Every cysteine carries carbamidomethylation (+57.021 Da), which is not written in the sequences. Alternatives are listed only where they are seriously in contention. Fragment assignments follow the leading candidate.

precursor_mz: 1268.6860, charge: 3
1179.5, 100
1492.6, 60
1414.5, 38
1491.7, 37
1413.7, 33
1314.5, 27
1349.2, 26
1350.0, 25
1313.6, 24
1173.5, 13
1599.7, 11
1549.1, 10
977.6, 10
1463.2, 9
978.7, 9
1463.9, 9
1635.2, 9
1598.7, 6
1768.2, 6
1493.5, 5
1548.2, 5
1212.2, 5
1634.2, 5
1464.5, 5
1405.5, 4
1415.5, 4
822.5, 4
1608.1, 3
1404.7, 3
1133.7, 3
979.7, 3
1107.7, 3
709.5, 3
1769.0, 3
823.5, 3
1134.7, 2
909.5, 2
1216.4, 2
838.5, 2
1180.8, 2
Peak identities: 1414.5 is b30++, 1491.7 is y30++, 1413.7 is y28++, 1349.2 is y27++, 1313.6 is y26++, 977.6 is y9, 1463.2 is y29++ or b31++, 1635.2 is b35++, 1598.7 is y32++, 1768.2 is y36++, 1548.2 is y31++, 1212.2 is y37+++, 1634.2 is y33++, 822.5 is b9, 1404.7 is y28-H2O++, 1133.7 is y11, 1107.7 is b12, 709.5 is b8, 823.5 is b9 isotope, 1134.7 is y11 isotope
Peptide call: GLVPGLATLGVEAPVNAAGVSGQ(deam)IVYHVGVPVGTSVDFR
Probability: 45%
Alternatives: GLVPGLATLGVEAPVN(deam)AAGVSGQIVYHVGVPVGTSVDFR, probability 30%; something unlisted, probability 25%

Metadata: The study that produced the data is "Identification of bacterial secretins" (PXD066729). Sample details: organism: Microcoleus autumnalis (Phormidium autumnale); material: cell envelope. The protein sample was treated with trypsin for digestion. Precursors were fragmented using CID; instrument: LTQ Orbitrap Elite. Fragment tolerance: 0.5 m/z.